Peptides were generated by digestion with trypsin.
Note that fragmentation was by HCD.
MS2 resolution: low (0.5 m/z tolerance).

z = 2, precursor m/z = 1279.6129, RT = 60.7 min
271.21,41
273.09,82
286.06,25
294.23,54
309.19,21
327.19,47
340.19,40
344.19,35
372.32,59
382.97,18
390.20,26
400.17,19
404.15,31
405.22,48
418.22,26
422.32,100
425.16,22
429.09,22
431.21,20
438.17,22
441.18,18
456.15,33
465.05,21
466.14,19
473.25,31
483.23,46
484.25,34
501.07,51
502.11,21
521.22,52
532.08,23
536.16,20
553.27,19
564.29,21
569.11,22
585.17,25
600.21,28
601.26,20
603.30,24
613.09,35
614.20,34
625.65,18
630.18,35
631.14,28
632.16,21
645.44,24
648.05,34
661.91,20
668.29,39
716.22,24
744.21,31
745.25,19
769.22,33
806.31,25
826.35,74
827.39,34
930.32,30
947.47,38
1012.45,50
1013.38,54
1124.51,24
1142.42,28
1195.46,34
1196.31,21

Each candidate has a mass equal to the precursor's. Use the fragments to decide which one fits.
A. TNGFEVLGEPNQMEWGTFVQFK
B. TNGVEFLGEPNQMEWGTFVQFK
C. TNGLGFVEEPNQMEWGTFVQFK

Answer B: TNGVEFLGEPNQMEWGTFVQFK.

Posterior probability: 0.99
What each peak is: 422.32 -> y3; 273.09 -> b3; 826.35 -> y7; 372.32 -> b4; 294.23 -> y2; 521.22 -> y4; 501.07 -> b5; 1012.45 -> y8; 483.23 -> b5-H2O; 668.29 -> y5; 947.47 -> b9; 630.18 -> b6-H2O; 648.05 -> b6; 827.39 -> y7 M+1; 769.22 -> y6; 404.15 -> y3-H2O; 744.21 -> b7-NH3; 930.32 -> b9-NH3; 806.31 -> y13^2; 1124.51 -> y9-NH3; 502.11 -> b5 M+1; 745.25 -> b7-NH3 M+1